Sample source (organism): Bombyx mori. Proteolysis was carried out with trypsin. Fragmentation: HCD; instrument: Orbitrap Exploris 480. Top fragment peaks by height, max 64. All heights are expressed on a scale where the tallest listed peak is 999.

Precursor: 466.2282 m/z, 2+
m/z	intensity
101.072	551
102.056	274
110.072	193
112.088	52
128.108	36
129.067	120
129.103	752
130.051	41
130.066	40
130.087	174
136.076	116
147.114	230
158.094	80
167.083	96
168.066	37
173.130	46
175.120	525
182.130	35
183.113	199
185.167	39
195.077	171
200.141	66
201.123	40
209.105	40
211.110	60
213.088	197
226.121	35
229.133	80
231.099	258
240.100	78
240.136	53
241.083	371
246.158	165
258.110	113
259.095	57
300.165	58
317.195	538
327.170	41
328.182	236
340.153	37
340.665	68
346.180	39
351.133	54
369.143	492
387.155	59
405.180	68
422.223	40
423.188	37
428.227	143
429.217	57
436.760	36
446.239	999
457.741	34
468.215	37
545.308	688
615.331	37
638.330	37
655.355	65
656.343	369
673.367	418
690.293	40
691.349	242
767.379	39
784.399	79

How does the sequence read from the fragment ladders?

Converting the precursor at m/z 466.2282 (2+) to neutral mass gives 930.442 Da.

From the C-terminus, the y series, with water plus one proton (19.018) as its origin:
y1 175.120: +156.102 = R
y2 246.158: +71.038 = A
y3 317.195: +71.037 = A
y4 446.239: +129.044 = E
y5 545.308: +99.069 = V
y6 673.367: +128.059 = Q
Step from the final y ion to the whole peptide (MH+): 258.08 = perhaps E + E

Reading from the N-terminal end, the b series starts at a proton (1.007):
b2 259.095: +258.088 = perhaps E + E
b3 387.155: +128.060 = Q

That gives [258.088 Da]QVEAAR; these steps do not settle the rest.

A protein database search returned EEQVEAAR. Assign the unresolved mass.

258.088 = EE (calculated 258.085)
Calculated mass 930.441 Da; observed 930.442 Da.

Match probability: 0.99
Fragment annotation: y4 = 446.239, y5 = 545.308, imm Q = 101.072, y3 = 317.195, y1 = 175.120, b3-H2O = 369.143, y6 = 673.367, b2-H2O = 241.083, y6-NH3 = 656.343, a1 = 102.056, a2 = 231.099, y6-H2O²⁺ = 328.182, y2 = 246.158, y4-H2O = 428.227, EQ internal = 258.110, y1-NH3 = 158.094, y2-NH3 = 229.133, y7-H2O = 784.399, EQ-H2O internal = 240.100, y6-H2O = 655.355, b3 = 387.155, y3-NH3 = 300.165, y4-NH3 = 429.217, b2 = 259.095, imm R-NH3 = 112.088, b4-H2O = 468.215